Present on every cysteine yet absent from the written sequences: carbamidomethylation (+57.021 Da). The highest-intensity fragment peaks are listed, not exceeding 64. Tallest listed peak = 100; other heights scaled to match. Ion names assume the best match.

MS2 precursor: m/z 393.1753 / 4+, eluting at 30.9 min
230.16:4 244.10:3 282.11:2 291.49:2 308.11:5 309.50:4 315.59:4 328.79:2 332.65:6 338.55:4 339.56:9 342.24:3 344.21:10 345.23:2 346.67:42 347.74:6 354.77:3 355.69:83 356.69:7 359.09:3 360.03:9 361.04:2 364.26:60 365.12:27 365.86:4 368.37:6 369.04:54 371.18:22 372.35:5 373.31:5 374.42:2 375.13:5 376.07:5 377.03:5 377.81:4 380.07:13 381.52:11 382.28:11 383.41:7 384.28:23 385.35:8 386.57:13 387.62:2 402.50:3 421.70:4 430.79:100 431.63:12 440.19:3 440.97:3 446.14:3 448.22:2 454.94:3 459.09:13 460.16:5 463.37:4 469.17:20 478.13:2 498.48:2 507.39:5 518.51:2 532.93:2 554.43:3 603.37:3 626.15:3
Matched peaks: {"y4": 459.09, "y6 2+": 382.28, "y7 2+": 430.79, "b6 2+": 355.69, "y3-H2O": 344.21, "b6-H2O 2+": 346.67, "b9-H3PO4 2+": 507.39, "b9 3+ or b10-H3PO4 3+": 371.18, "prec-H3PO4 4+": 369.04, "y4 isotope": 460.16}
Call: RAHTDEPHS(ph)PQSK
ID confidence: very high
Mods: phosphorylation on S9
Theoretical neutral mass: 1568.6733 Da
Precursor mass error: -0.8 ppm
Bonds covered: 3 of 12
From protein: Zinc phosphodiesterase ELAC protein 2 (Elac2, Q80Y81)
Protein positions: 807-819

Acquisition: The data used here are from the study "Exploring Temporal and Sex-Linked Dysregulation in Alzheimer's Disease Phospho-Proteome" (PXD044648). The sample was taken from Mus musculus. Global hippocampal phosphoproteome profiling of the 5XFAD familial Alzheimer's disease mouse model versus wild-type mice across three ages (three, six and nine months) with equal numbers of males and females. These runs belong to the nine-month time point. Protease used: trypsin. MS2 spectra: CID, acquired on LTQ Orbitrap Elite. Fragment masses are of low resolution, good to about 0.5 m/z.